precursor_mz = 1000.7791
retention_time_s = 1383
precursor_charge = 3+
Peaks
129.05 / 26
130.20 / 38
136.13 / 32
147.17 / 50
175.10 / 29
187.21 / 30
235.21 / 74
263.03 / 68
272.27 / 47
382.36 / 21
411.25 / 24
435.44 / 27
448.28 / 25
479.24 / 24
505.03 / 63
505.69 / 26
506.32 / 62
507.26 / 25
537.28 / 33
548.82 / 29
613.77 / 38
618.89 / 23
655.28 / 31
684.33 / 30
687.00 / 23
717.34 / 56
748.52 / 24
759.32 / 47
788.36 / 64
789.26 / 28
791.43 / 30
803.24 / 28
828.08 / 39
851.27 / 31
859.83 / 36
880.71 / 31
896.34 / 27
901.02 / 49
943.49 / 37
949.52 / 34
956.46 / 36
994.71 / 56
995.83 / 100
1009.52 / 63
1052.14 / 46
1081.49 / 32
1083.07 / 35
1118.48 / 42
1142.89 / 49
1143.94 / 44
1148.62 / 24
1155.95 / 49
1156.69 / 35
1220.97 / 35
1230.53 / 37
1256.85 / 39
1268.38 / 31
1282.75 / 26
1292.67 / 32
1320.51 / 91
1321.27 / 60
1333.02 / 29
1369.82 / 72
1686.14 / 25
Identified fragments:
mz,ion
147.17,y1+ +K
448.28,y4+ +STL
717.34,y7+ +PDG
788.36,y8+ +A
1118.48,y11+ +DSK
859.83,y17++
1083.07,y21++
803.24,y23+++ +DK
1369.82,y27++
263.03,b2+ +MM
548.82,b10++
1142.89,b22++
129.05,y1-H2O+
880.71,b26+++ or y26+++
1320.51,b26++ or y26++
994.71,parent-H2O+++
789.26,y8+ iso1
Possible identities:
- MMVSSGDKMEDATANGQEDSKAPDGSTLK (90%)
PTMs: none | Elemental formula: C119H198N34O50S3 | Mass error: -0.1 ppm | Cleavages seen: 10 of 28 | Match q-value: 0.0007 | Neutral mass: 2999.315 Da | Order not fixed by the main ion series: V3-G6, D7-K8, M9-E10, D11-A12, T13-E18, D19-K21, P23-G25, S26-L28

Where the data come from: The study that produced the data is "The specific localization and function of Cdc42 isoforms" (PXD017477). The sample under study is from Homo sapiens. Experimental condition: strain: HEK; material: cell lysate; extract: GFP-Trap immunoprecipitation, on-bead trypsin/LysC digest; time: 2 days after transfection. Protein cleavage by trypsin. Instrument used: Orbitrap Fusion. Fragmentation used: HCD. Low-resolution MS/MS; allow 0.5 m/z on fragment masses.